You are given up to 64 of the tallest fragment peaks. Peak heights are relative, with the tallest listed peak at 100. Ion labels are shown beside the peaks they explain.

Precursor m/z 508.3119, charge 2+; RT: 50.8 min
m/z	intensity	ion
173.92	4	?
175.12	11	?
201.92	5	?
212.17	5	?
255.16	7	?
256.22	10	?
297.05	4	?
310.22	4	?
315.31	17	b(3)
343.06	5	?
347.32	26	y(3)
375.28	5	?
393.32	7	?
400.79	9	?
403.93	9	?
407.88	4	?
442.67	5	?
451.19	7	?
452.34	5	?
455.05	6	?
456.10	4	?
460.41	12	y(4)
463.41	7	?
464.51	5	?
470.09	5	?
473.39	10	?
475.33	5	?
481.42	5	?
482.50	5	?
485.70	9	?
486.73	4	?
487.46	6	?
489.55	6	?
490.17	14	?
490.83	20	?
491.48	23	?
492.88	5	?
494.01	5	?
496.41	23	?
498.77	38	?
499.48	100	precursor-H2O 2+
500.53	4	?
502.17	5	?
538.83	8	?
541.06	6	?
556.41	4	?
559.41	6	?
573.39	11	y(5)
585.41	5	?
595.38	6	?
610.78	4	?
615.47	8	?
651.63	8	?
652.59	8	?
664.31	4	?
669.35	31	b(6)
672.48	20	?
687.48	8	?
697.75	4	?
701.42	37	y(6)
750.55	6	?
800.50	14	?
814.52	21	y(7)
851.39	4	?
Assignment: NSLQILSIK
How sure: 99%
Bonds covered: 5 of 8
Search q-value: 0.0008
Order not fixed by the main ion series: N1-S2, S7-K9

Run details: Species: Magallana gigas. Sample conditions: material: gill mitochondria. Protein cleavage by trypsin. Peptides were fragmented with CID. Fragment masses are of low resolution, good to about 0.5 m/z.